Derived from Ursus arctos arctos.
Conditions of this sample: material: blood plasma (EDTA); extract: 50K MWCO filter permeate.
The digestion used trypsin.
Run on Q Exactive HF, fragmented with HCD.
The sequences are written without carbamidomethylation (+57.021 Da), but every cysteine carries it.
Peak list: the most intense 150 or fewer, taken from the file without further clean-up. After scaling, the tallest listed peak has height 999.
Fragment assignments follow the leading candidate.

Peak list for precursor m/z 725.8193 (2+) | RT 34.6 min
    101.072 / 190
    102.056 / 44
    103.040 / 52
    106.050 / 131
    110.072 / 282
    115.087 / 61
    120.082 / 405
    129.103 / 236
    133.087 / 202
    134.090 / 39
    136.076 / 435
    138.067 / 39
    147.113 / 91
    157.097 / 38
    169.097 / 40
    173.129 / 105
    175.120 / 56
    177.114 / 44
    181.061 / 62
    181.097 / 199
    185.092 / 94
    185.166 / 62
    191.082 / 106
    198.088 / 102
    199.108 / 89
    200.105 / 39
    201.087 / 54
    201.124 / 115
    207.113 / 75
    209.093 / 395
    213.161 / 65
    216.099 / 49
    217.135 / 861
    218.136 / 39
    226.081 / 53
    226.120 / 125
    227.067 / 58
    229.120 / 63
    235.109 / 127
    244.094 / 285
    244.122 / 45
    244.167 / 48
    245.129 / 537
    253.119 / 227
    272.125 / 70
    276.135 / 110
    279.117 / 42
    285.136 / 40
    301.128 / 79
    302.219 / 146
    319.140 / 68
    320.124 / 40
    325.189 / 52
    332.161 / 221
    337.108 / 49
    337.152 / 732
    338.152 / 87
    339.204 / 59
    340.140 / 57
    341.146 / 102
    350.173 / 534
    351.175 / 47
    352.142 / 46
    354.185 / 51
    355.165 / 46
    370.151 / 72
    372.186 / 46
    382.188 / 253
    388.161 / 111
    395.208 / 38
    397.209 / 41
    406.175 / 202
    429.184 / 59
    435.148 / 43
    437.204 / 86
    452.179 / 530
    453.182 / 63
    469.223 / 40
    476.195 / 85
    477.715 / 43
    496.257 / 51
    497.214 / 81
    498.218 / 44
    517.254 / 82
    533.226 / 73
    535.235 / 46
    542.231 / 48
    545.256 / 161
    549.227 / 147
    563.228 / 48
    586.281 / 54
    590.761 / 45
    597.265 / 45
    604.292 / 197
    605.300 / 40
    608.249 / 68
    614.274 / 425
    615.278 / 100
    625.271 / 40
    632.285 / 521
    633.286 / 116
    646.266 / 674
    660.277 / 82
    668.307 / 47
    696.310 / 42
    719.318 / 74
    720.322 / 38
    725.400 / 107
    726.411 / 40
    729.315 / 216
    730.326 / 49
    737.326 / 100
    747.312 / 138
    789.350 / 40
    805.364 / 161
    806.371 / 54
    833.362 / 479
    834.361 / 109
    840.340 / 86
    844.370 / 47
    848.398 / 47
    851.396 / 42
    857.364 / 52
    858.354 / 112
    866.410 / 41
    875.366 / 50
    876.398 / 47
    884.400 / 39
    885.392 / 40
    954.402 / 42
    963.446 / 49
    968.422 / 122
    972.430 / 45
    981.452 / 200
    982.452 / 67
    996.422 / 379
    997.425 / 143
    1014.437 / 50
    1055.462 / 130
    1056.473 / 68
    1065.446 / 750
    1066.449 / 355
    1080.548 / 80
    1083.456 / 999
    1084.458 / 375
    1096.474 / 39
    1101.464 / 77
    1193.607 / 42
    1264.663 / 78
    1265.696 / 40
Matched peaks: 106.050 is y(1) +S, 253.119 is y(2) +F, 350.173 is y(3) +P, 437.204 is y(4) +S, 737.326 is y(6) +HY, 884.400 is y(7) +F, 981.452 is y(8) +P, 1096.474 is y(9) +D, 355.165 is b(3) +EPQ, 1014.437 is b(8), 1101.464 is b(9) +S, 235.109 is y(2)-H2O, 332.161 is y(3)-H2O, 719.318 is y(6)-H2O, 963.446 is y(8)-H2O, 209.093 is b(2)-H2O, 337.152 is b(3)-H2O, 452.179 is b(4)-H2O, 549.227 is b(5)-H2O, 696.310 is b(6)-H2O, 833.362 is b(7)-H2O, 996.422 is b(8)-H2O, 1083.456 is b(9)-H2O, 542.231 is b(9)-H2O++, 590.761 is b(10)-H2O++, 102.056 is a(1), 199.108 is a(2), 341.146 is internal-PQD, 370.151 is internal-HYS-H2O, 382.188 is internal-PFH, 388.161 is internal-HYS, 497.214 is internal-DPFH, 535.235 is internal-FHYS, 545.256 is internal-PFHY, 632.285 is internal-PFHYS, 101.072 is imm. Q, 110.072 is imm. H, 120.082 is imm. F, 136.076 is imm. Y, 338.152 is b(3)-H2O isotope, 351.175 is y(3) isotope, 453.182 is b(4)-H2O isotope, 498.218 is internal-DPFH isotope, 633.286 is internal-PFHYS isotope, 720.322 is y(6)-H2O isotope, 834.361 is b(7)-H2O isotope, 982.452 is y(8) isotope, 997.425 is b(8)-H2O isotope, 1084.458 is b(9)-H2O isotope
Plausible peptides:
- EPQDPFHYSPFS (0.99)
Modifications: none | Bonds covered: 8 of 11 | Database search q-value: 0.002 | Precursor neutral mass: 1449.624 Da | Specificity: one end was not made by the enzyme | Residues whose order the peaks leave open: E1-Q3, H7-Y8